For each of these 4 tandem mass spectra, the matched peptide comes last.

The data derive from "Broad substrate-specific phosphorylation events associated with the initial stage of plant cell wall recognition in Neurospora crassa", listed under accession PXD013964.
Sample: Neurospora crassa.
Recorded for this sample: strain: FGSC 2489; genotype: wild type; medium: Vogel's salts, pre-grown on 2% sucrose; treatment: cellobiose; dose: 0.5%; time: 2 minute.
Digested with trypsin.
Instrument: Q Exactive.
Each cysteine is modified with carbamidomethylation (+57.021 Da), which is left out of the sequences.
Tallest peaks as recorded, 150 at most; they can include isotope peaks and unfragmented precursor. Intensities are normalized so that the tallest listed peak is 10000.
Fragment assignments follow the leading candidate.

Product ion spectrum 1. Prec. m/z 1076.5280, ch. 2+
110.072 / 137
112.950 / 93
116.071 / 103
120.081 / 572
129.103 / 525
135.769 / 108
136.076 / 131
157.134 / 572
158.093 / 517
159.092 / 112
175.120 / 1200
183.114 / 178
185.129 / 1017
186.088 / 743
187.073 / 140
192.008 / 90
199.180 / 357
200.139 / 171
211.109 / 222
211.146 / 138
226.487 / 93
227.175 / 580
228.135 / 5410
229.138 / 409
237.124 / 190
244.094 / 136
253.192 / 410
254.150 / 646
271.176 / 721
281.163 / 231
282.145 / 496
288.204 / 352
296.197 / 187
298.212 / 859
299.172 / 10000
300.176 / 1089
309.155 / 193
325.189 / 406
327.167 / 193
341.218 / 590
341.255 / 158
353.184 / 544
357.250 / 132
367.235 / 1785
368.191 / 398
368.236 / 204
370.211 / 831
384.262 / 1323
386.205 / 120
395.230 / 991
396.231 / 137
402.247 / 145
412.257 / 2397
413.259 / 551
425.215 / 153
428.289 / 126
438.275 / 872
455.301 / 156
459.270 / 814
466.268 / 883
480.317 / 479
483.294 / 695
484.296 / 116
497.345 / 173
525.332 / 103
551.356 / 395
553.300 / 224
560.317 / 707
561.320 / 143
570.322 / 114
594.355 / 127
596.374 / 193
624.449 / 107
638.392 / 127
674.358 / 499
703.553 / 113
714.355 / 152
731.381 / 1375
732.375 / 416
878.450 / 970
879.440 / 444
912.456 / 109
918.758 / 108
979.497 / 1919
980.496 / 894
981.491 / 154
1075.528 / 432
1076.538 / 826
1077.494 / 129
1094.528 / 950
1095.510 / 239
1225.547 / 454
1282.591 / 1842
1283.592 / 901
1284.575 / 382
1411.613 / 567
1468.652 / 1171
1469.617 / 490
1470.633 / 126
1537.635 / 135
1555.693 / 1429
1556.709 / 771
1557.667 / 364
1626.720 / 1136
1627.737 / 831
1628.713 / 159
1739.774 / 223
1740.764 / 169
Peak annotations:
175.120	y1 +R
288.204	y2 +L
402.247	y3 +N
459.270	y4 +G
560.317	y5 +T
674.358	y6 +N
731.381	y7 +G
878.450	y8 +F
979.497	y9 +T
1094.528	y10 +D
1282.591	y12 +GM
1411.613	y13 +E
1468.652	y14 +G
1555.693	y15 +S
1626.720	y16 +A
228.135	b2 +LN
299.172	b3 +A
412.257	b4 +L
596.374	b6 +LA
158.093	y1-17
714.355	y7-17
211.109	b2-17
281.163	b3-18
282.145	b3-17
395.230	b4-17
200.139	a2
271.176	a3
384.262	a4
157.134	AL-28 internal
185.129	AL internal
186.088	NA internal
187.073	GE internal
199.180	LL-28 internal
227.175	LL internal
244.094	GEG internal
298.212	ALL internal
386.205	TGNL internal
120.081	F immonium
229.138	b2 M+1
300.176	b3 M+1
396.231	b4-17 M+1
413.259	b4 M+1
561.320	y5 M+1
980.496	y9 M+1
981.491	y9 M+2
1283.592	y12 M+1
1556.709	y15 M+1
1627.737	y16 M+1
Assignment: LNALLASGEGMDTFGNTGNLR as its M+1 isotope (0.99)

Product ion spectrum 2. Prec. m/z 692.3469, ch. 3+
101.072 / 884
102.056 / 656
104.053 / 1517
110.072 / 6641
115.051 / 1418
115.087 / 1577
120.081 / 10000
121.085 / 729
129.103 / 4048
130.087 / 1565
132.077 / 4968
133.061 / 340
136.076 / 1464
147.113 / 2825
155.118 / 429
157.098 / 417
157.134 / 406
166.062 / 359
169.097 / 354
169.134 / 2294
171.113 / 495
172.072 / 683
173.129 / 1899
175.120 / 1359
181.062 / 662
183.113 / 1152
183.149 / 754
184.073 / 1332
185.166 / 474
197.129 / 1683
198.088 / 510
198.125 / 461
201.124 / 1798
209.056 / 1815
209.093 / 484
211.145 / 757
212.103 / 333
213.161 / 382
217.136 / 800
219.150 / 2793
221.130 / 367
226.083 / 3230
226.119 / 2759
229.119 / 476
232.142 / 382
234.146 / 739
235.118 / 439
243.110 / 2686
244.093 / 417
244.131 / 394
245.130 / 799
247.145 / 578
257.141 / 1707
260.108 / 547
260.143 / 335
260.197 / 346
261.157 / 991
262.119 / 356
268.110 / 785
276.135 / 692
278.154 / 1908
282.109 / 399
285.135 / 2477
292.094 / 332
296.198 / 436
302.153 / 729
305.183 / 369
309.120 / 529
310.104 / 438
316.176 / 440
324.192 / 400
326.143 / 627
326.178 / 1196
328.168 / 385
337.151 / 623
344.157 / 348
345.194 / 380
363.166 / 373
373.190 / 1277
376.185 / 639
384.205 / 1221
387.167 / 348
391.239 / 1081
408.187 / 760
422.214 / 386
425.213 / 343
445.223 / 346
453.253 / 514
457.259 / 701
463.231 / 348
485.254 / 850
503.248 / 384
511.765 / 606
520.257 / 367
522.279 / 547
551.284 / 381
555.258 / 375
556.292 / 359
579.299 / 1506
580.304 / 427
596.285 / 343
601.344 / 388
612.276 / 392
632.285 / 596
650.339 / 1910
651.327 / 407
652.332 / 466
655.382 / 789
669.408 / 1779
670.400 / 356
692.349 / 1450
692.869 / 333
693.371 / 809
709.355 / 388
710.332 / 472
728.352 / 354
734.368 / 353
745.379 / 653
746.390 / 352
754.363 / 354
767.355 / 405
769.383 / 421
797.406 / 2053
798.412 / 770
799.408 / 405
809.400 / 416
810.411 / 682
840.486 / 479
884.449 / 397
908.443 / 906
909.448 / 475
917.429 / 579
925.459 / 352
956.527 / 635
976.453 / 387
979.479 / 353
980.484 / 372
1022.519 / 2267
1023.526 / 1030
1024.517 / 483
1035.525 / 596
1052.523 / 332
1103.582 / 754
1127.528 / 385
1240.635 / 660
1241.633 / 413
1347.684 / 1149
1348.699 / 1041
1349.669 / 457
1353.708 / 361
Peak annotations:
147.113	y1 +K
278.154	y2 +M
391.239	y3 +L
522.279	y4 +M
579.299	y5 +G
650.339	y6 +A
797.406	y7 +F
925.459	y8 +Q
1022.519	y9 +P
511.765	y9(2+)
1347.684	y12 +PVE
243.110	b2 +NQ
344.157	b3 +T
1052.523	b9
129.103	y1-18
130.087	y1-17
260.143	y2-18
908.443	y8-17
503.248	y9-17(2+)
734.368	y13-17(2+)
226.083	b2-17
326.143	b3-18
425.213	b4-18
710.332	b6-17
1024.517	a9
260.108	AGM internal
276.135	FAG internal
302.153	GML internal
373.190	PQF internal
384.205	VFH internal
463.231	HPVE internal
485.254	TVFH internal
551.284	PVEPQ internal
632.285	PQFAGM internal
101.072	Q immonium
102.056	E immonium
104.053	M immonium
110.072	H immonium
120.081	F immonium
121.085	F immonium M+1
580.304	y5 M+1
798.412	y7 M+1
799.408	y7 M+2
909.448	y8-17 M+1
1023.526	y9 M+1
1348.699	y12 M+1
Assignment: NQTVFHPVEPQFAGMLMK as its M+1 isotope (0.99)

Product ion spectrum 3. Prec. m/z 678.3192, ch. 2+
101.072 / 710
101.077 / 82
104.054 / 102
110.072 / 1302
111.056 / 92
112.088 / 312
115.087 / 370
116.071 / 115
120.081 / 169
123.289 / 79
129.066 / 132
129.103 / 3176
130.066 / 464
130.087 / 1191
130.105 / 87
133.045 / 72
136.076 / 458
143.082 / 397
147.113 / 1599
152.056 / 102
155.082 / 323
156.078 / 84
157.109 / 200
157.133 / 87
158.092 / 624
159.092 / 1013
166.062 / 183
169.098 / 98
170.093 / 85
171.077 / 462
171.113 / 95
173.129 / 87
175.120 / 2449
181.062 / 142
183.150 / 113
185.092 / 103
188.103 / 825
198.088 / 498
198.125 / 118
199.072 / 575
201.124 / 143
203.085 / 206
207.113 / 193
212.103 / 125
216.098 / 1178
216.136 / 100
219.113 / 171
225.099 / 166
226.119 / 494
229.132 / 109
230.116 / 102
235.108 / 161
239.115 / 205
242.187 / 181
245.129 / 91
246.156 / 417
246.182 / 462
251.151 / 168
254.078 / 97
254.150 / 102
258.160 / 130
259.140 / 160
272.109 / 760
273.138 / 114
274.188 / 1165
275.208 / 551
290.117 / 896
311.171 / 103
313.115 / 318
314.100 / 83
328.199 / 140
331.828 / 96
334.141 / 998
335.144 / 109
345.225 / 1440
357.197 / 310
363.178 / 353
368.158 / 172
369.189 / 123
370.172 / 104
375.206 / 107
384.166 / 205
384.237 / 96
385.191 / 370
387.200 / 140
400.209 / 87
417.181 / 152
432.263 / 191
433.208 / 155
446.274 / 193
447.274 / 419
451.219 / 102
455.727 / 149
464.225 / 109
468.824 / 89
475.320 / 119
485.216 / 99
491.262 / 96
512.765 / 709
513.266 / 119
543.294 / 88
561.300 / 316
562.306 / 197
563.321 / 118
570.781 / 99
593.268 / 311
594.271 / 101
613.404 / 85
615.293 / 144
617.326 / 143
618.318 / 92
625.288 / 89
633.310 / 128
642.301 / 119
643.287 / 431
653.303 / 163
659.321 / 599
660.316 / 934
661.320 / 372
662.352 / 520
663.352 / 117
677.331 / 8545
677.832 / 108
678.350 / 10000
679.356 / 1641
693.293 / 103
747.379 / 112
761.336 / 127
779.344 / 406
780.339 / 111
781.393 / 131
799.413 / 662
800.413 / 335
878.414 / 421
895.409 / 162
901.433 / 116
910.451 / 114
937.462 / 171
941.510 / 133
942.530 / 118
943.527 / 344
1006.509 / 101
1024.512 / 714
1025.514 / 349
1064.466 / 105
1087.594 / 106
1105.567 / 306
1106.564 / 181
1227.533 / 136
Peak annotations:
147.113	y1 +K
246.182	y2 +V
432.263	y3 +W
561.300	y4 +E
662.352	y5 +T
799.413	y6 +H
400.209	y6(2+)
1024.512	y8 +PQ
512.765	y8(2+)
216.098	b2 +NT
693.293	b6
129.103	y1-18
130.087	y1-17
543.294	y4-18
781.393	y6-18
910.451	y7-17
455.727	y7-17(2+)
1006.509	y8-18
198.088	b2-18
199.072	b2-17
313.115	b3-18
314.100	b3-17
188.103	a2
363.178	PQH internal
368.158	HTE internal
417.181	TEW internal
464.225	PQHT internal
593.268	PQHTE internal
779.344	PQHTEW internal
101.072	Q immonium
110.072	H immonium
159.092	W immonium
130.105	y1-18 M+1
513.266	y8(2+) M+1
562.306	y4 M+1
594.271	PQHTE internal M+1
663.352	y5 M+1
800.413	y6 M+1
1025.514	y8 M+1
Assignment: NTDPQHTEWVK as its M+1 isotope (0.99)

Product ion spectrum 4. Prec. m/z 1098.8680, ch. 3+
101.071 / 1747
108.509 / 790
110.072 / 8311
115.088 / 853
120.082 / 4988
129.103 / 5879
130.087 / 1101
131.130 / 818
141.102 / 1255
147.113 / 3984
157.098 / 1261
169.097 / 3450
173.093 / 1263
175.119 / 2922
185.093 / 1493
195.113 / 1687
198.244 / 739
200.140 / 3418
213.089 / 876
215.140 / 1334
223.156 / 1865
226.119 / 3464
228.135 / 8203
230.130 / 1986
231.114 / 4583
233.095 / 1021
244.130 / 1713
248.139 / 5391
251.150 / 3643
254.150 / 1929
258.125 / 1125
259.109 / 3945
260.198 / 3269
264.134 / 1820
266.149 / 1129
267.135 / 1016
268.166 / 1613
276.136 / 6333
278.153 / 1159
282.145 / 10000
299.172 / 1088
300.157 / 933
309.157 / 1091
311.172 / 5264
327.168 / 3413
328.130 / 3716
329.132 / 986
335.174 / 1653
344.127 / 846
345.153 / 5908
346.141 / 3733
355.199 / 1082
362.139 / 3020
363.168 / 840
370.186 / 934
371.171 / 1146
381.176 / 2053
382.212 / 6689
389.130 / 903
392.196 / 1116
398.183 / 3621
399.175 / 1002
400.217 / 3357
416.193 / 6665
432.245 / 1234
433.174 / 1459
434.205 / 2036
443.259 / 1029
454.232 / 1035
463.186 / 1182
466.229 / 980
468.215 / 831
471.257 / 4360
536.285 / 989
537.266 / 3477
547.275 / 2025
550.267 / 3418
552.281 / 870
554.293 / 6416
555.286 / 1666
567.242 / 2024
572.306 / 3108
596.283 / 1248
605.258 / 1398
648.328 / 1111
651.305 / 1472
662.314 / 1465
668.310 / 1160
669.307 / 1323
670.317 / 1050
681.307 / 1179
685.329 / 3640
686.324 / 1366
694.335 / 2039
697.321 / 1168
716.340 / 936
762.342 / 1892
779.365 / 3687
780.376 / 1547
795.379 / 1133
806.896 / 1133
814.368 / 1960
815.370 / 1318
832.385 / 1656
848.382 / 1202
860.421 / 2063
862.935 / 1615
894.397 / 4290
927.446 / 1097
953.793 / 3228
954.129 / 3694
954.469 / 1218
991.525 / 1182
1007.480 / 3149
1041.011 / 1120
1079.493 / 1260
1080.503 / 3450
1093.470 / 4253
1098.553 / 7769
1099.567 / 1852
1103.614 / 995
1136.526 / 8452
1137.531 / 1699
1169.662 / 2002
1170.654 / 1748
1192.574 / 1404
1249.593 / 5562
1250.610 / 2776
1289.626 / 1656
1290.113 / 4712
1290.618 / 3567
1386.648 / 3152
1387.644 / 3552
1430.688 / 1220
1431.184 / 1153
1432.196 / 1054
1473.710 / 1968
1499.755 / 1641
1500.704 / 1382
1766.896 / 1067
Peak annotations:
147.113	y1 +K
278.153	y2 +M
335.174	y3 +G
392.196	y4 +G
550.267	y6 +GT
651.305	y7 +T
779.365	y8 +Q
894.397	y9 +D
1007.480	y10 +I
1136.526	y11 +E
1249.593	y12 +I
1499.755	y14 +IH
1766.896	y17 +PAV
1192.574	y24(2+)
1289.626	y26(2+) +PP
276.136	b2 +QF
363.168	b3 +S
434.205	b4 +A
129.103	y1-18
130.087	y1-17
762.342	y8-17
685.329	y13-17(2+)
1500.704	y31-17(2+)
258.125	b2-18
259.109	b2-17
345.153	b3-18
346.141	b3-17
416.193	b4-18
697.321	b7-18
101.071	a1
248.139	a2
264.134	PPS-18 internal
266.149	APP internal
268.166	PAV internal
282.145	PPS internal
327.168	SAPA internal
381.176	PPAD internal
389.130	DADS internal
567.242	PPADAD internal
110.072	H immonium
120.082	F immonium
1137.531	y11 M+1
Assignment: QFSAPPSPPADADSSAPAVIHIEIDQTGTGGMK as its M+2 isotope (0.99)